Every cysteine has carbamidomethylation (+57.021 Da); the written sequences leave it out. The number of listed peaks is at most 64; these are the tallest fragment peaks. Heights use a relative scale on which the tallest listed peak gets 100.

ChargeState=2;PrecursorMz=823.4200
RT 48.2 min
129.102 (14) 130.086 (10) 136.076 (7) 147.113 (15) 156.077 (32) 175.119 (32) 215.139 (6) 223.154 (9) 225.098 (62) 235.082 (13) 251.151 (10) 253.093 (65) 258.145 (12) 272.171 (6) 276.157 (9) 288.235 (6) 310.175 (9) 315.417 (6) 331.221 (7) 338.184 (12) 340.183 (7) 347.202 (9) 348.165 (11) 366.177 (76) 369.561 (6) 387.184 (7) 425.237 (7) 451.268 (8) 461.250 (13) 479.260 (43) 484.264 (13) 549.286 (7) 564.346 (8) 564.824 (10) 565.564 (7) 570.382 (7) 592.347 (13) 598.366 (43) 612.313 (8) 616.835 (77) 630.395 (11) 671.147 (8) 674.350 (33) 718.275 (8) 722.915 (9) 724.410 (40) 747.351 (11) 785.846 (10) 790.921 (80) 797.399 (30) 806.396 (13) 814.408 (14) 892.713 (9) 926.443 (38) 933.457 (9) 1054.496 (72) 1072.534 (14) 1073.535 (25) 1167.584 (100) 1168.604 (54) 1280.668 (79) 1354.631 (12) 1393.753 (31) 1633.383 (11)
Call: N[Deamidated]HIILQENAQHATR 99%
Precursor mass error: -4.7 ppm; Share of listed intensity explained: 52%; Source protein: CWF19-like protein 1 (CWF19L1, Q69YN2); Protein positions: 209-222; Protein's organism: Homo sapiens; Order not fixed by the main ion series: N1-H2, N8-Q10, A12-T13
What each peak is: y(1) = 175.119, internal HI-CO = 223.154, a(2) = 225.098, b(2)-H2O = 235.082, internal HI = 251.151, b(2) = 253.093, a(3) = 338.184, y(3) = 347.202, b(3)-H2O = 348.165, b(3) = 366.177, a(4) = 451.268, b(4)-H2O = 461.250, b(4) = 479.260, y(4) = 484.264, a(5) = 564.346, b(5) = 592.347, y(7) = 797.399, y(8) = 926.443, y(9) = 1054.496, y(10) = 1167.584, y(11) = 1280.668, y(12) = 1393.753

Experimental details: The sample is from Homo sapiens. Recorded for this sample: run type: fraction series; strain: HEK293; material: cells; dose: 250 µg peptide; fraction: 05. Digestion: trypsin. Method used for fragmentation: HCD.